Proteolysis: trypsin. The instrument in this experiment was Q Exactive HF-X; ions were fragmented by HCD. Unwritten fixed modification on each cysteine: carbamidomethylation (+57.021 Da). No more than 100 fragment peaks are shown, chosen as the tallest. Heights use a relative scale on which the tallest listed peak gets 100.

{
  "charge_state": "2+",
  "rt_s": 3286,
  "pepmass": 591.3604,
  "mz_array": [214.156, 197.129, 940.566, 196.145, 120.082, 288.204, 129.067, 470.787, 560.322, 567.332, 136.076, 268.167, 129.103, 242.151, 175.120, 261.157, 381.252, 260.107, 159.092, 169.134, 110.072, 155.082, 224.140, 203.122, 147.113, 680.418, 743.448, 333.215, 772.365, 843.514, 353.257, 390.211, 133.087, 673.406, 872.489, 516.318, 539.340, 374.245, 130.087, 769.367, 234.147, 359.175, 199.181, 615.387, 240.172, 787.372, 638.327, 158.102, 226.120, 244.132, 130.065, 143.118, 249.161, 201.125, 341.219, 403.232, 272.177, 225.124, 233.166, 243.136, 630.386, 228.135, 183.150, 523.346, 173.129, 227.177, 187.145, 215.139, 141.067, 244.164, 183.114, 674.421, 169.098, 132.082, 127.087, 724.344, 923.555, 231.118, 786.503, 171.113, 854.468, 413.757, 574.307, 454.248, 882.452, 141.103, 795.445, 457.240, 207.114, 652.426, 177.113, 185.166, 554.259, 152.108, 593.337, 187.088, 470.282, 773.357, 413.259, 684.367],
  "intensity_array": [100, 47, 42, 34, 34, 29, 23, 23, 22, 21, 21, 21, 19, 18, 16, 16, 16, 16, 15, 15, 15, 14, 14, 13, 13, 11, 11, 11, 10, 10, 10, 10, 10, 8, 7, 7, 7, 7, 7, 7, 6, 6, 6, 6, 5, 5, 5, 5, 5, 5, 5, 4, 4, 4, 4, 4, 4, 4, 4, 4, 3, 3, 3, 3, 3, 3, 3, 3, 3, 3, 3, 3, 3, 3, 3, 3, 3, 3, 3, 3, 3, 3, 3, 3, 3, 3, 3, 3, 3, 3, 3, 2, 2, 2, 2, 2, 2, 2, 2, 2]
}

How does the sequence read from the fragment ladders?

The 2+ precursor at m/z 591.3604 corresponds to a neutral mass of 1180.706 Da.

y ions: C-terminus first, starting mass water plus a proton (19.018):
y1 147.113: +128.095 = K
y2 261.157: +114.044 = N
y3 374.245: +113.088 = L/I
y4 560.322: +186.077 = W
y5 673.406: +113.084 = L/I
y7 843.514: +170.108 = possibly A + V, or G + L/I (order not shown)
y8 940.566: +97.052 = P
Spacing between the final y ion and MH+: 241.15 = possibly L/I + Q (order not shown)

Together the steps give <241.15>P<170.108>LWLNK, with each open stretch written as its mass. L is written for L/I.

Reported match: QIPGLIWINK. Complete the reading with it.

The gap of 241.15 is QI, calculated 241.143.
The gap of 170.108 is GL, calculated 170.106.
Peptide mass: 1180.697 Da (calculated).

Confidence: 0.99
Labelled peaks: y1-H2O (129.103); y1-NH3 (130.087); y1 (147.113); immonium W (159.092); a2 (214.156); b2-H2O (224.140); b2-NH3 (225.124); b2 (242.151); y2-NH3 (244.132); y2 (261.157); internal IPG (268.167); y3 (374.245); internal IPGL (381.252); internal LIW (413.259); internal GLIW (470.282); y8(2+) (470.787); y4 (560.322); internal PGLIW (567.332); y5 (673.406); internal PGLIWI (680.418); y7 (843.514); y8 (940.566)